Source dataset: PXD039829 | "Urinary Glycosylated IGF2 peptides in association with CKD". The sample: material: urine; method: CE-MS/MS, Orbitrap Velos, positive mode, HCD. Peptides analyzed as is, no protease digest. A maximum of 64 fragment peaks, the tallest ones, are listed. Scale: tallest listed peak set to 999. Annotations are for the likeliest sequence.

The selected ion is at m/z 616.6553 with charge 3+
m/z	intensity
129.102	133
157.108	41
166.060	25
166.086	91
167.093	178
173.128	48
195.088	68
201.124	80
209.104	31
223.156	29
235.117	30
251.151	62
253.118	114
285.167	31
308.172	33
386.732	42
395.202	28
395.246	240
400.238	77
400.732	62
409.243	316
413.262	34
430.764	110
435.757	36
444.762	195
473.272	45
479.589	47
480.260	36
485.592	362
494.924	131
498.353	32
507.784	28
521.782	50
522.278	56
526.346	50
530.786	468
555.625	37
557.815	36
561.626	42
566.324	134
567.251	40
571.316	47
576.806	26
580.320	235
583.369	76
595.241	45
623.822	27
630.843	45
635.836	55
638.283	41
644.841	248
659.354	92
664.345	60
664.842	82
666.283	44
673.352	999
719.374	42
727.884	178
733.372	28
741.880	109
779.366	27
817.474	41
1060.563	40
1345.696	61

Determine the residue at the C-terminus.
Residue: phenylalanine (F).

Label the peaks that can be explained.
166.09 is y(1) | 167.09 is GH-CO internal | 173.13 is LS-CO internal | 195.09 is GH internal | 201.12 is LS internal | 209.10 is HA internal | 223.16 is HL-CO internal | 235.12 is PH internal | 251.15 is HL internal | 253.12 is y(2) | 285.17 is b(2) | 308.17 is GHL internal | 395.20 is GHLS internal | 400.24 is b(7)-H2O++ | 400.73 is b(7)-NH3++ | 409.24 is b(7)++ | 413.26 is b(3) | 435.76 is b(8)-H2O++ | 444.76 is b(8)++ | 473.27 is b(9)++ | 498.35 is a(4) | 521.78 is b(10)-H2O++ | 522.28 is b(10)-NH3++ | 526.35 is b(4) | 530.79 is b(10)++ | 571.32 is b(11)-H2O++ | 580.32 is b(11)++ | 583.37 is b(5) | 635.84 is b(12)-H2O++ | 644.84 is b(12)++ | 664.35 is b(13)-H2O++ | 664.84 is b(13)-NH3++ | 673.35 is b(13)++ | 733.37 is b(14)-NH3++ | 741.88 is b(14)++ | 817.47 is b(7) | 1060.56 is b(10) | 1345.70 is b(13)

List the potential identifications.
RQKLGPHAGDVEGHLSF, probability 99%

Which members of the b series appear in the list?
b2, b3, b4, b5, b7, b8, b9, b10, b11, b12, b13 and b14.

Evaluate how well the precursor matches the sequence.
Error +0.1 ppm vs. calculated m/z 616.6552.

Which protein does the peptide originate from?
Apolipoprotein A-IV (APOA4, P06727), residues 326 to 342.

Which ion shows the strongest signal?
The peak at m/z 673.352 is b(13)++: the first 13 residues (RQKLGPHAGDVEG), charge 2+.